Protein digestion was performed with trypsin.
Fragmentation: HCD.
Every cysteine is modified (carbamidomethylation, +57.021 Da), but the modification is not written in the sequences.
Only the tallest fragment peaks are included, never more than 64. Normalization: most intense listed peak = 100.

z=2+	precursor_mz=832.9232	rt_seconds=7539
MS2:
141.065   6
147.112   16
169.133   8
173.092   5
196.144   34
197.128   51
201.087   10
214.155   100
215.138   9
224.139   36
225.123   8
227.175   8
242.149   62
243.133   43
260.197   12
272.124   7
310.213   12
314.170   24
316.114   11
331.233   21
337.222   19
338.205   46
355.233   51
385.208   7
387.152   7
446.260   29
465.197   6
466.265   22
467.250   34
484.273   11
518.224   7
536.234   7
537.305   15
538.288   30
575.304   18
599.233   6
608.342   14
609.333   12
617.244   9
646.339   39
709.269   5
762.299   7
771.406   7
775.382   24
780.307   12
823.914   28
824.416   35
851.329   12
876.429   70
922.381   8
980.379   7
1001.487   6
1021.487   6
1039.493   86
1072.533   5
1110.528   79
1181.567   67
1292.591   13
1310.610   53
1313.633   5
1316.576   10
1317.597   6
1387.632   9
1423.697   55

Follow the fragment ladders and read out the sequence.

Precursor m/z = 832.9232, charge = 2+, neutral mass = 1663.832 Da.

Take water plus a proton (19.018) as the start and read the y series from the C-terminus:
y1 147.112: +128.094 = K
y2 260.197: +113.085 = L/I
y3 331.233: +71.036 = A
y4 446.260: +115.027 = D
y5 575.304: +129.044 = E
y6 646.339: +71.035 = A
y7 775.382: +129.043 = E
y8 876.429: +101.047 = T
y9 1039.493: +163.064 = Y
y10 1110.528: +71.035 = A
y11 1181.567: +71.039 = A
y12 1310.610: +129.043 = E
y13 1423.697: +113.087 = L/I
The whole peptide (MH+) lies 241.14 above the last y ion, matching a gap that could be L/I + Q

b-ion series, N-terminus onward, starting at 1.007 (a proton):
b2 242.149: +241.142 = a gap that could be L/I + Q
b3 355.233: +113.084 = L/I
b4 484.273: +129.040 = E

Partial sequence: (241.142 Da)LEAAYTEAEDALK. Any L could be I.

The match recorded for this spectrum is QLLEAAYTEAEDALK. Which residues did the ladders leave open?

QL weighs 241.143, for the gap of 241.142.
Whole peptide: calculated 1663.830 Da, measured 1663.832.

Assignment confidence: near certain
Peak identities: {"y1": 147.112, "internal EA-CO": 173.092, "internal EA": 201.087, "a2": 214.155, "internal LE-CO": 215.138, "b2-H2O": 224.139, "b2-NH3": 225.123, "internal LL": 227.175, "b2": 242.149, "internal LE": 243.133, "y2": 260.197, "internal EAA": 272.124, "internal LEA": 314.170, "internal AED": 316.114, "y3": 331.233, "b3-H2O": 337.222, "b3-NH3": 338.205, "b3": 355.233, "internal LEAA": 385.208, "internal AEDA": 387.152, "y4": 446.260, "internal AYTE": 465.197, "b4-H2O": 466.265, "b4-NH3": 467.250, "b4": 484.273, "b5-H2O": 537.305, "b5-NH3": 538.288, "y5": 575.304, "b6-H2O": 608.342, "y6": 646.339, "b7-H2O": 771.406, "y7": 775.382, "p-H2O++": 823.914, "p-H2O++ isotope": 824.416, "y8": 876.429, "b9-H2O": 1001.487, "y9-H2O": 1021.487, "y9": 1039.493, "b10-H2O": 1072.533, "y10": 1110.528, "y11": 1181.567, "y12-H2O": 1292.591, "y12": 1310.610, "b13-H2O": 1387.632, "y13": 1423.697}